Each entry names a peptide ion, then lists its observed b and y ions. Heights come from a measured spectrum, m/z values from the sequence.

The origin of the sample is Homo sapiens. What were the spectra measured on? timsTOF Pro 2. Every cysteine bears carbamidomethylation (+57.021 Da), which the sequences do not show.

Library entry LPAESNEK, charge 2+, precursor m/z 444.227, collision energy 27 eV
390.198 5 y3
411.224 18 b4
477.230 39 y4
606.273 11 y5
677.310 100 y6
741.341 6 b7
774.363 49 y7

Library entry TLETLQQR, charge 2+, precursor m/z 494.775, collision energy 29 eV
215.139 26 b2
303.178 28 y2
344.182 18 b3
431.236 18 y3
445.229 19 b4
544.320 23 y4
558.313 5 b5
645.368 100 y5
774.410 81 y6
814.430 9 b7
887.495 16 y7

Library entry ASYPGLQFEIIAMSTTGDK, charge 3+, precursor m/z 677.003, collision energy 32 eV
304.648 43 y6++
319.161 42 y3
405.687 39 y8++
419.193 51 b4
420.209 54 y4
462.229 38 y9++
476.214 34 b5
518.771 31 y10++
521.257 45 y5
589.298 55 b6
608.289 100 y6
717.357 17 b7
739.329 94 y7
777.398 21 y14++
810.366 52 y8
854.435 63 y16++
864.425 26 b8
923.450 74 y9
935.966 17 y17++
993.468 28 b9
1036.534 24 y10
1106.552 21 b10

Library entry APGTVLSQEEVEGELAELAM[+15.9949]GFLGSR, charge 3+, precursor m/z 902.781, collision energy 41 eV
262.151 45 y2
319.172 25 y3
426.235 61 b5
427.713 75 y8++
432.257 89 y4
484.255 48 y9++
539.319 38 b6
579.325 13 y5
584.295 73 y11++
626.351 26 b7
636.346 100 y6
733.869 86 y14++
754.409 13 b8
783.382 73 y7
847.925 12 y16++
854.419 73 y8
883.452 26 b9
967.503 42 y9
1012.495 12 b10
1096.546 40 y10
1111.563 40 b11
1167.583 12 y11
1240.606 12 b12
1280.667 25 y12
1426.670 12 b14

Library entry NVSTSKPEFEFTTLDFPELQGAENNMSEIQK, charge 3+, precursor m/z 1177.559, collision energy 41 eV
388.255 27 y3
489.230 21 b5
604.330 41 y5
617.325 28 b6
674.812 23 y12++
731.354 100 y13++
734.851 46 b13++
844.401 48 y15++
848.907 52 b15++
849.413 79 y7
1092.031 29 b19++
1092.499 12 y9
1156.060 45 b20++
1206.573 19 y21++
1687.796 37 y15

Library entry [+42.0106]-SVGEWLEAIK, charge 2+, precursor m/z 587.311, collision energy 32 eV
331.234 100 y3
415.182 42 b4
460.277 31 y4
573.361 61 y5
714.346 79 b6
759.440 55 y6
843.388 44 b7
914.425 72 b8

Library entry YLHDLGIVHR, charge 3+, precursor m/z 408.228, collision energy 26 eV
312.178 100 y2
411.246 85 y3
414.214 50 b3
456.253 59 b8++
473.764 97 y8++
524.330 78 y4
529.241 26 b4
530.307 31 y9++
581.352 82 y5
694.436 51 y6
699.346 77 b6
809.463 60 y7
812.430 15 b7

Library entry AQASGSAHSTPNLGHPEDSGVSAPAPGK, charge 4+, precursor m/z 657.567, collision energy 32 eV
200.103 42 b2
271.140 22 b3
301.187 100 y3
314.177 47 y7++
358.172 25 b4
372.224 39 y4
449.704 8 b10++
469.277 36 y5
540.314 42 y6
606.299 31 y13++
627.346 36 y7
640.305 53 b14++
674.828 16 y14++
703.339 29 y15++
710.322 31 b8
726.414 8 y8
757.361 58 b16++
759.881 33 y16++
783.436 23 y9
797.354 15 b9
865.429 26 y18++
879.396 15 b18++
898.401 16 b10
915.953 23 y19++
951.422 33 b20++
959.469 38 y20++
985.495 6 y11
1044.473 60 b22++
1114.537 9 y12
1211.590 24 y13

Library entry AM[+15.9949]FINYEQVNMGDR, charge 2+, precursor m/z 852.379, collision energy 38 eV
219.080 77 b2
290.146 62 y2
347.167 41 y3
366.148 91 b3
478.208 36 y4
479.232 59 b4
592.251 61 y5
593.275 55 b5
691.319 100 y6
756.339 68 b6
819.378 61 y7
885.381 77 b7
948.420 58 y8
1111.484 44 y9
1112.508 15 b9
1225.527 20 y10
1226.551 33 b10
1338.611 30 y11

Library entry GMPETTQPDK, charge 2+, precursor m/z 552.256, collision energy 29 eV
262.140 27 y2
359.193 100 y3
487.251 13 y4
516.212 38 b5
588.299 37 y5
617.260 14 b6
689.346 69 y6
818.389 33 y7
915.442 99 y8